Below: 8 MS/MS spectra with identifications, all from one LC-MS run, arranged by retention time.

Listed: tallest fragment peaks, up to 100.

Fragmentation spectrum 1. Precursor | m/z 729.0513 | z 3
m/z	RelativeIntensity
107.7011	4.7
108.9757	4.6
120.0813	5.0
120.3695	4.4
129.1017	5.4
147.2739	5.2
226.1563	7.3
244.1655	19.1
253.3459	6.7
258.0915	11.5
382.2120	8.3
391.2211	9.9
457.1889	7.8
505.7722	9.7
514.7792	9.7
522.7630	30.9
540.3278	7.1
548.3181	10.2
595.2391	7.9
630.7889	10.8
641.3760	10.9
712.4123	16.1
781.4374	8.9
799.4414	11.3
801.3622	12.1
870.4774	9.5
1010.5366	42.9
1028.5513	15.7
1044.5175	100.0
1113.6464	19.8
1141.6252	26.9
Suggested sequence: RQLAATASAGTLPC(+57.02)QASSVAPK, fairly high, 90%
PTMs: carbamidomethylation on C14
Formula: C91H157N29O31S
Stretches of unproven order: R1-A5, G10-T11, P13-A20, P21-K22
Ion assignments: 1044.5175 (y(10)); 1010.5366 (b(11)-H2O); 522.7630 (y(10) 2+); 1141.6252 (b(12)); 1113.6464 (a(12)); 244.1655 (y(2)); 712.4123 (b(7)); 1028.5513 (b(11)); 258.0915 (internal-PC(+57.02)); 799.4414 (b(8)); 641.3760 (b(6)); 391.2211 (b(8)-H2O 2+); 505.7722 (b(11)-H2O 2+); 514.7792 (b(11) 2+); 870.4774 (b(9)); 781.4374 (b(8)-H2O); 457.1889 (internal-PC(+57.02)QA); 226.1563 (y(2)-H2O); 540.3278 (b(5)); 129.1017 (y(1)-H2O)

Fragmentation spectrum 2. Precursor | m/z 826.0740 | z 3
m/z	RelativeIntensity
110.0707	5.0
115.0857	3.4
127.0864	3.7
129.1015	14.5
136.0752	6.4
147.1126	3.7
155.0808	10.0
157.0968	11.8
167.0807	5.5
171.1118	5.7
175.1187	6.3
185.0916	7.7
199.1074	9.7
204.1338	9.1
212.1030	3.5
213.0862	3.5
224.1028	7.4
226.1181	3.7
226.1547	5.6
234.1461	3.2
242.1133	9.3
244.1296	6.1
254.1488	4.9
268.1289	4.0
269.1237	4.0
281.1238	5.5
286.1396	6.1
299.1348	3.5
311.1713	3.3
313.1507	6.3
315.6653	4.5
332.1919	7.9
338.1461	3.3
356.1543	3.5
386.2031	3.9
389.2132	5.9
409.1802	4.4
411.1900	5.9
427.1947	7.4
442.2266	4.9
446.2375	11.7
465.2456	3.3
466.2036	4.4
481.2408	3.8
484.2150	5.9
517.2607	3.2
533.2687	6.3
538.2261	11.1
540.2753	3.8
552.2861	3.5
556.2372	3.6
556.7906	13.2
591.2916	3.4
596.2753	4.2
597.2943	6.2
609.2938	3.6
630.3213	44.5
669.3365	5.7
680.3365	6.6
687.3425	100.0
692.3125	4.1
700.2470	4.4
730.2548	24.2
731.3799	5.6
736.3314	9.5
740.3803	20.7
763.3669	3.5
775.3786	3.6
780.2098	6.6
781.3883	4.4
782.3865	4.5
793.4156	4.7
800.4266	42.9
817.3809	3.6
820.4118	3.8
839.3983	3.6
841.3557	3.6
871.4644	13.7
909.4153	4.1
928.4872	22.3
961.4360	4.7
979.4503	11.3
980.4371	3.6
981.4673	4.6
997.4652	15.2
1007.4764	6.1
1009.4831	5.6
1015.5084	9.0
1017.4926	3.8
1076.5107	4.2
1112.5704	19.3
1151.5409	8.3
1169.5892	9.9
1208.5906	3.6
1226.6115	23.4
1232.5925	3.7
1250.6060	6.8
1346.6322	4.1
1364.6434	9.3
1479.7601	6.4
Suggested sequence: GVSPTPDGGAGTPGVGGPSGALGPSGGGAGK, high, 99%
PTMs: none
Formula: C103H166N32O39
Stretches of unproven order: G1-V2, P4-T5, P6-A10, G11-T12, P13-G14, G28-A29
Ion assignments: 687.3425 (y(9)); 630.3213 (y(8)); 800.4266 (y(10)); 1226.6115 (y(16)); 928.4872 (y(12)); 740.3803 (y(19) 2+); 1112.5704 (y(14)); 997.4652 (b(12)); 129.1015 (a(2)); 871.4644 (y(11)); 556.7906 (y(14) 2+); 157.0968 (b(2)); 446.2375 (y(6)); 979.4503 (b(12)-H2O); 155.0808 (internal-PG); 1169.5892 (y(15)); 199.1074 (internal-PT); 242.1133 (internal-GPS); 1364.6434 (b(17)); 204.1338 (y(2)); 1015.5084 (y(13)); 1151.5409 (b(14)); 332.1919 (y(4)); 185.0916 (internal-SP); 224.1028 (internal-GPS-H2O); 427.1947 (internal-PSGGGA); 1250.6060 (b(15)); 1479.7601 (y(19)); 533.2687 (y(7)); 313.1507 (internal-GTPG); 286.1396 (internal-SPT); 244.1296 (b(3)); 411.1900 (internal-PTPD); 389.2132 (y(5)); 171.1118 (internal-LG); 669.3365 (y(9)-H2O); 731.3799 (y(19)-H2O 2+); 1009.4831 (y(26)-NH3 2+); 167.0807 (internal-SP-H2O); 442.2266 (b(5)); 254.1488 (internal-PGV); 315.6653 (y(8) 2+); 782.3865 (y(20)-NH3 2+); 1076.5107 (b(13)-H2O); 1346.6322 (b(17)-H2O); 268.1289 (internal-SPT-H2O); 820.4118 (parent-NH3 3+); 127.0864 (internal-PG-CO); 147.1126 (y(1)); 226.1181 (b(3)-H2O); 1232.5925 (b(15)-H2O); 839.3983 (b(10)); 1208.5906 (y(16)-H2O); 213.0862 (internal-PD); 212.1030 (internal-GGP); 299.1348 (internal-GGPS); 356.1543 (internal-PSGGG); 311.1713 (internal-PGVG); 465.2456 (internal-PGVGGP)

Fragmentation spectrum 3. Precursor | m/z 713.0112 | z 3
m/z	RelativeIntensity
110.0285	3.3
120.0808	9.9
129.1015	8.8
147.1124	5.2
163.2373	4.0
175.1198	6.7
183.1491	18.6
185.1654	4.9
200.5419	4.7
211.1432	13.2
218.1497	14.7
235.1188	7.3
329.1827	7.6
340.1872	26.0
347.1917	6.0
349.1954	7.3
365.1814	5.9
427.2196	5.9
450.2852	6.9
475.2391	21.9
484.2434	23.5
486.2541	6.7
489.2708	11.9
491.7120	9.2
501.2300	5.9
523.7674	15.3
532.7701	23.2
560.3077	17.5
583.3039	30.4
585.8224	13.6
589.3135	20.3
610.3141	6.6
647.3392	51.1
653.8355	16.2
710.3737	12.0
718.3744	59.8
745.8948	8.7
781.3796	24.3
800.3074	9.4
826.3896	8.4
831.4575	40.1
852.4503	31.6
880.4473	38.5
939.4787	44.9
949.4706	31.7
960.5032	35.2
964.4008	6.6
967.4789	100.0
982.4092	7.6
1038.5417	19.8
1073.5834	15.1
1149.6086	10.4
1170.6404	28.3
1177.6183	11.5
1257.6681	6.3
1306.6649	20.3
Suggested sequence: NPEADDSALSVVLQDPHMAK, fairly high, 90%
PTMs: none
Formula: C90H145N25O33S
Stretches of unproven order: N1-A8, L9-V11, Q14-D15
Ion assignments: 939.4787 (y(8)); 583.3039 (y(5)); 1038.5417 (y(9)); 560.3077 (y(10)-H2O 2+); 218.1497 (y(2)); 800.3074 (b(8)); 129.1015 (y(1)-H2O); 826.3896 (y(7)); 982.4092 (b(10)-H2O); 235.1188 (y(4)-NH3 2+); 349.1954 (y(3)); 486.2541 (y(4)); 147.1124 (y(1))
Probable second peptide in the scan: RPPVC(+57.02)GGGVSPLELASAAAEAK/3 at m/z 713.04, with 347.1917 (y(3)); 450.2852 (b(4)); 489.2708 (y(5)); 610.3141 (b(5)); 647.3392 (y(7)); 718.3744 (y(8)); 781.3796 (b(8)); 831.4575 (y(9)); 880.4473 (b(9)); 960.5032 (y(10)); 967.4789 (b(10)); 1073.5834 (y(11)); 1170.6404 (y(12)); 1177.6183 (b(12)); 1257.6681 (y(13)); 1306.6649 (b(13))

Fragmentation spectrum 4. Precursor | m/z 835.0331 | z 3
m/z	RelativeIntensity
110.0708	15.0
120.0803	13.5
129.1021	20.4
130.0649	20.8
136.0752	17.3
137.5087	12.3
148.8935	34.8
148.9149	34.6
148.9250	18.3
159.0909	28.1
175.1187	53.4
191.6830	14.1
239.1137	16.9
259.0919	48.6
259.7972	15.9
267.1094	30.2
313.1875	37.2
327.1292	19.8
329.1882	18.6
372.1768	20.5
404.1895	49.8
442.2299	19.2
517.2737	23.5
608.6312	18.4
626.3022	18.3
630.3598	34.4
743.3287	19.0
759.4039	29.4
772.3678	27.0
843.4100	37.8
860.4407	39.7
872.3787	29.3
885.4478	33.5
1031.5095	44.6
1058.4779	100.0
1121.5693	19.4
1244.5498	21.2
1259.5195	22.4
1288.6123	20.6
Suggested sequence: HEELSFEGENSWSQADTYFAR, fairly high, 90%
PTMs: none
Formula: C110H151N29O39
Stretches of unproven order: H1-E2, E3-F6, G8-S11, S13-Q14, D16-A20
Ion assignments: 1058.4779 (y(9)); 175.1187 (y(1)); 259.0919 (internal-EE); 843.4100 (y(7)); 267.1094 (b(2)); 872.3787 (b(7)); 159.0909 (immonium W); 772.3678 (y(6)); 1259.5195 (b(11)); 1244.5498 (y(10)); 372.1768 (b(6) 2+); 743.3287 (b(6)); 136.0752 (immonium Y); 239.1137 (a(2)); 110.0708 (immonium H); 120.0803 (immonium F)

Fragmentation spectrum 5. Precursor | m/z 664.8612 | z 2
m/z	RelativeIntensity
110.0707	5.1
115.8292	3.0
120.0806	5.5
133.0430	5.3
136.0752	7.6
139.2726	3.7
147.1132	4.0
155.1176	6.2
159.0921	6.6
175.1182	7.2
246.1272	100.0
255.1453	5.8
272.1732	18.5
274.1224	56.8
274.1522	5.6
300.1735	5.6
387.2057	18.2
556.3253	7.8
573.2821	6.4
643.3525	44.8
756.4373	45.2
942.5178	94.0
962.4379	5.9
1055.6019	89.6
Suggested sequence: C(+57.02)IIWLSNAVPR, high, 99%
PTMs: carbamidomethylation on C1
Formula: C60H97N17O15S
Stretches of unproven order: C1-I2, N7-V9
Ion assignments: 246.1272 (a(2)); 942.5178 (y(8)); 1055.6019 (y(9)); 274.1224 (b(2)); 756.4373 (y(7)); 643.3525 (y(6)); 272.1732 (y(2)); 387.2057 (b(3)); 556.3253 (y(5)); 175.1182 (y(1)); 159.0921 (immonium W); 573.2821 (b(4)); 255.1453 (y(2)-NH3); 300.1735 (internal-IW); 133.0430 (a(1))

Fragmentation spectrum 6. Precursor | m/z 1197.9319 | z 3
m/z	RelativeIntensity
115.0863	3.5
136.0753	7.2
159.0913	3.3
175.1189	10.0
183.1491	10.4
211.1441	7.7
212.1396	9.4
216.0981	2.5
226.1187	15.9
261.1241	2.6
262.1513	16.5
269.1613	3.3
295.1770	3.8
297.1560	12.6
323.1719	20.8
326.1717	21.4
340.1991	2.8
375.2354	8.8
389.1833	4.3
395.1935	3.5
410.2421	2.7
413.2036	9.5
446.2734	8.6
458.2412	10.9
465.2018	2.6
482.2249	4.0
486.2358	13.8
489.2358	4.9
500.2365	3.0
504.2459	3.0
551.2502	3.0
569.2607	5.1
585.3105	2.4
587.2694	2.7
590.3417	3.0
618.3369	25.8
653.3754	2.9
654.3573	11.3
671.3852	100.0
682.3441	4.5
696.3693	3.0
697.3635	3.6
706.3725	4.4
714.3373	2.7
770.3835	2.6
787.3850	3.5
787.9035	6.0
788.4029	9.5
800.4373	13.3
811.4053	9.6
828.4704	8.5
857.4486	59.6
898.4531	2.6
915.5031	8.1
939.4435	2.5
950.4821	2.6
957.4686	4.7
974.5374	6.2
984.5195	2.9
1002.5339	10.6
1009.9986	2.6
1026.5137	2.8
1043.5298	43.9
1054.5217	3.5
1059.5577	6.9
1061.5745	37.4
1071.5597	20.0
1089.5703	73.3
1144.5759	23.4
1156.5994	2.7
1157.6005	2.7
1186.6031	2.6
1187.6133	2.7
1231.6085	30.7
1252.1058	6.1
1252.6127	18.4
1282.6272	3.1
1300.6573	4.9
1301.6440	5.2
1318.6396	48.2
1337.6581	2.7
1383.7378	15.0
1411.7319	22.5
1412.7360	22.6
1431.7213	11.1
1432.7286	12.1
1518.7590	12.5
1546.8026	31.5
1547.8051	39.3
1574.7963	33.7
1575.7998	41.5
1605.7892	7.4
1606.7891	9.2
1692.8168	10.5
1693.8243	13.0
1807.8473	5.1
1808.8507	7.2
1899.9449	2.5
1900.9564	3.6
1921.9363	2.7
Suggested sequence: AGSVFRPLSSSPPQYPLDSSSLSSTWGEPQALSR, high, 99%
PTMs: none
Formula: C158H243N43O53
Stretches of unproven order: A1-S3, V4-R6, P7-L8, P12-Q14, P16-L17, G27-E28, P29-Q30
Ion assignments: 671.3852 (y(6)); 1089.5703 (b(11)); 857.4486 (y(8)); 1318.6396 (y(12)); 1043.5298 (y(9)); 1575.7998 (b(15) iso1); 1547.8051 (a(15) iso1); 1061.5745 (a(11)); 1574.7963 (b(15)); 1546.8026 (a(15)); 1231.6085 (y(11)); 618.3369 (b(6)); 1144.5759 (y(10)); 1412.7360 (b(14) iso1); 1411.7319 (b(14)); 326.1717 (internal-PLD); 323.1719 (internal-PPQ); 1071.5597 (b(11)-H2O); 262.1513 (y(2)); 226.1187 (internal-PQ); 1383.7378 (a(14)); 486.2358 (internal-PPQY); 1693.8243 (y(16) iso1); 297.1560 (b(4)-H2O); 1518.7590 (y(14)); 1432.7286 (y(13) iso1); 654.3573 (y(6)-NH3); 1431.7213 (y(13)); 1002.5339 (b(10)); 1692.8168 (y(16)); 183.1491 (internal-PL-CO); 175.1189 (y(1)); 788.4029 (b(15) 2+ iso1); 413.2036 (internal-PLDS); 1606.7891 (y(15) iso1); 375.2354 (y(3)); 446.2734 (y(4)); 828.4704 (b(8)); 915.5031 (b(9)); 211.1441 (internal-PL); 1605.7892 (y(15)); 1808.8507 (y(17) iso1); 136.0753 (immonium Y); 974.5374 (a(10)); 1252.1058 (y(23) 2+); 787.9035 (b(15) 2+); 1807.8473 (y(17)); 489.2358 (internal-YPLD); 706.3725 (b(14) 2+); 389.1833 (internal-PQY); 697.3635 (b(14)-H2O 2+); 1900.9564 (b(18) iso1); 159.0913 (immonium W); 590.3417 (a(6)); 696.3693 (internal-PPQYPL); 500.2365 (internal-PLDSS); 984.5195 (b(10)-H2O); 653.3754 (y(6)-H2O); 587.2694 (internal-PLDSSS); 410.2421 (internal-PQAL); 261.1241 (internal-YP); 950.4821 (b(18) 2+); 1899.9449 (b(18)); 216.0981 (b(3))

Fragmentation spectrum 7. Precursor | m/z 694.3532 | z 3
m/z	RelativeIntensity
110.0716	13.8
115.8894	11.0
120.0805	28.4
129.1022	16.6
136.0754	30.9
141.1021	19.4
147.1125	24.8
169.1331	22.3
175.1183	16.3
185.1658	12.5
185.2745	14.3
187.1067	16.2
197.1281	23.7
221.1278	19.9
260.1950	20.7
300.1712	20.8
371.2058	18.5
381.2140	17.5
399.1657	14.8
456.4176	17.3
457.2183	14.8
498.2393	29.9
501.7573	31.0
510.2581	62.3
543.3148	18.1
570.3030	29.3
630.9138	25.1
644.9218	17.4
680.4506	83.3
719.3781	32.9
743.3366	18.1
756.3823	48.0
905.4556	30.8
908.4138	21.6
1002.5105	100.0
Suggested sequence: IWAAQPPSVEPWDAC(+57.02)ILK, fairly high, 90%
PTMs: carbamidomethylation on C15
Formula: C97H145N23O26S
Stretches of unproven order: I1-W2, A4-Q5, P6-E10, D13-I16
Ion assignments: 1002.5105 (y(8)); 510.2581 (internal-PPSVE); 756.3823 (y(13) 2+); 719.3781 (y(6)); 501.7573 (y(8) 2+); 905.4556 (y(7)); 570.3030 (b(5)); 147.1125 (y(1)); 300.1712 (b(2)); 260.1950 (y(2)); 371.2058 (b(3)); 381.2140 (internal-PPSV); 129.1022 (y(1)-H2O); 457.2183 (internal-WAAQ); 399.1657 (internal-PWD)

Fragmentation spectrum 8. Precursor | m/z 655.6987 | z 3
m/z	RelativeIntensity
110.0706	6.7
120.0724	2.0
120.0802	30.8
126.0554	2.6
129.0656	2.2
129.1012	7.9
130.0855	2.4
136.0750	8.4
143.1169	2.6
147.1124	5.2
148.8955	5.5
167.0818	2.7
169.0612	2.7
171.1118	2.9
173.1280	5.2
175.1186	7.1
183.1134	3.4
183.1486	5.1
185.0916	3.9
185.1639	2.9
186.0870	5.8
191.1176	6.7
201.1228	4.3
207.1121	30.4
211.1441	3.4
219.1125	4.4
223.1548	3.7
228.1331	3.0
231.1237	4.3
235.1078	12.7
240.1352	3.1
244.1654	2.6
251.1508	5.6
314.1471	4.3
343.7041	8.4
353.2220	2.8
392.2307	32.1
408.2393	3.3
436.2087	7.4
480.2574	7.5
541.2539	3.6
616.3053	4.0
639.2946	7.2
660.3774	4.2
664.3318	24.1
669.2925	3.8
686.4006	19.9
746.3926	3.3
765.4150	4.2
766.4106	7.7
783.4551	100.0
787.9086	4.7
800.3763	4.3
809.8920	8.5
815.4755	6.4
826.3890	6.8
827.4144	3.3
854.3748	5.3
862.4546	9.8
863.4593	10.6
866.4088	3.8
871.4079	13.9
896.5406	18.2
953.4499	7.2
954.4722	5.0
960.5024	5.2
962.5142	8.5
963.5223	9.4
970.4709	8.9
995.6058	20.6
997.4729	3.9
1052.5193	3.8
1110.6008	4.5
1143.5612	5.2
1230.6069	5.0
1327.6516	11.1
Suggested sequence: GQQQMLNAVVLPPLAMVR, high, 99%
PTMs: none
Formula: C86H149N25O23S2
Stretches of unproven order: G1-Q2, Q4-N7, P13-V17
Ion assignments: 783.4551 (y(7)); 392.2307 (y(7) 2+); 995.6058 (y(9)); 686.4006 (y(6)); 896.5406 (y(8)); 871.4079 (b(8)); 970.4709 (b(9)); 343.7041 (y(6) 2+); 953.4499 (b(9)-NH3); 175.1186 (y(1)); 186.0870 (b(2)); 854.3748 (b(8)-NH3); 183.1486 (internal-LP-CO); 314.1471 (b(3)); 800.3763 (b(7)); 1052.5193 (b(10)-NH3); 211.1441 (internal-LP); 228.1331 (internal-LN); 171.1118 (internal-AV); 169.0612 (b(2)-NH3); 143.1169 (internal-AV-CO)

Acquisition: Sample origin: Toxoplasma gondii ME49. Experimental condition: strain: ME49; extract: in-gel tryptic digest. Proteolysis: trypsin. Spectrometer: Orbitrap Eclipse.